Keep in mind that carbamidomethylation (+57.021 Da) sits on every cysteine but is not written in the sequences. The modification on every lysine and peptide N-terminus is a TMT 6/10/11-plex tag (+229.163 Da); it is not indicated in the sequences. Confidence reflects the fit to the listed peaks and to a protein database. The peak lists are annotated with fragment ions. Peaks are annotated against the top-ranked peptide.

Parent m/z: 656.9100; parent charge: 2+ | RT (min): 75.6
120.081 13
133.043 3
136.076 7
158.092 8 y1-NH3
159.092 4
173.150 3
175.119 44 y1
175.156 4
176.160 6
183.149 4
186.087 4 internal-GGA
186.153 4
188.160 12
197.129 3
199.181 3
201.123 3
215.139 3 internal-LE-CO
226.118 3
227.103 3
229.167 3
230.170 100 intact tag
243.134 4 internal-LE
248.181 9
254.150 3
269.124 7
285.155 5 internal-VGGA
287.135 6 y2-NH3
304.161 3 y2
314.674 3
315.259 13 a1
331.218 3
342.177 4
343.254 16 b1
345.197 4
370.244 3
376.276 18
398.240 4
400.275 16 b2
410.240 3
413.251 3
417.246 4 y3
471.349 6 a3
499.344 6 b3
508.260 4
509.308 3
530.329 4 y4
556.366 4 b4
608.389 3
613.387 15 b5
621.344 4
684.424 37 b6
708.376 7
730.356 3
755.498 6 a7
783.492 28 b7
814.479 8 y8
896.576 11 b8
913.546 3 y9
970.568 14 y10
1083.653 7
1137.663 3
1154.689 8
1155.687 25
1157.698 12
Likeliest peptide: LGVGGAVLLER
How sure: confident, 99%
Close rivals: n/a
Mods: only the fixed ones; Formula: C56[13C]4H106N15[15N]O16; Theoretical neutral mass: 1311.8077 Da; Matched intensity: 63%; Cleavages seen: 10 of 10; Source protein: Sarcosine dehydrogenase, mitochondrial (Sardh, Q99LB7); Position in protein: 89-99; Measured neutral mass: 1311.805 Da

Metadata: The sample was sourced from Mus musculus. Conditions of this sample: material: liver. The sample was digested using trypsin. Analysis was carried out on Q Exactive HF.